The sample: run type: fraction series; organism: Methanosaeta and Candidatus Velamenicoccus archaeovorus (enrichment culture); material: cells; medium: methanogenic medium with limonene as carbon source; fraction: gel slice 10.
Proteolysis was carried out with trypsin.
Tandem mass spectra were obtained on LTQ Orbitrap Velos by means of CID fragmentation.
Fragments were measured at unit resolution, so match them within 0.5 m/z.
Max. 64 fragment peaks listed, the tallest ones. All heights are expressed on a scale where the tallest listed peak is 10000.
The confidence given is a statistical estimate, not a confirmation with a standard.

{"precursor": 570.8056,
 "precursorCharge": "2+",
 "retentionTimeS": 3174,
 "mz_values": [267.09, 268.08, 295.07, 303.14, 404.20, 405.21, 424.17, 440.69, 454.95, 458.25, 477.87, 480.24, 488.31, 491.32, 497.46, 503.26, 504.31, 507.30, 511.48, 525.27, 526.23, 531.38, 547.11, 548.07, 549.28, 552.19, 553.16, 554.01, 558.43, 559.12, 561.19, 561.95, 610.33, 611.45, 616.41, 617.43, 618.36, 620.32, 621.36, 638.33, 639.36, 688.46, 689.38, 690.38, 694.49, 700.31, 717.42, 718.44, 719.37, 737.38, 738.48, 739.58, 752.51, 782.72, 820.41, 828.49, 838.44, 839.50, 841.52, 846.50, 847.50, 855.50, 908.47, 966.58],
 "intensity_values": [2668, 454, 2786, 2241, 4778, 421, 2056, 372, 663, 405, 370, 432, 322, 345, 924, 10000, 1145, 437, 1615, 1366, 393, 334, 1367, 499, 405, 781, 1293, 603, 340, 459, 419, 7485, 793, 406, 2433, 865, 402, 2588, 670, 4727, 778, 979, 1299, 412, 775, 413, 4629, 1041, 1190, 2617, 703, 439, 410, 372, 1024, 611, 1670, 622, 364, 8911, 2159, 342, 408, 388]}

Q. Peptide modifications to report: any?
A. No reportable modification.

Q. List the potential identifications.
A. FFETLVTGAR (prob. 0.99)

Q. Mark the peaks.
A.
* 267.09 = a2
* 295.07 = b2
* 303.14 = y3
* 404.20 = y4
* 405.21 = y4 iso1
* 424.17 = b3
* 497.46 = y9 2+
* 503.26 = y5
* 504.31 = y5 iso1
* 507.30 = b4-H2O
* 525.27 = b4
* 526.23 = b4 iso1
* 561.95 = precursor-H2O 2+
* 610.33 = a5
* 616.41 = y6
* 617.43 = y6 iso1
* 620.32 = b5-H2O
* 621.36 = b5-H2O iso1
* 638.33 = b5
* 639.36 = b5 iso1
* 717.42 = y7
* 718.44 = y7 iso1
* 719.37 = b6-H2O
* 737.38 = b6
* 738.48 = b6 iso1
* 820.41 = b7-H2O
* 828.49 = y8-H2O
* 838.44 = b7
* 839.50 = b7 iso1
* 846.50 = y8
* 847.50 = y8 iso1
* 966.58 = b9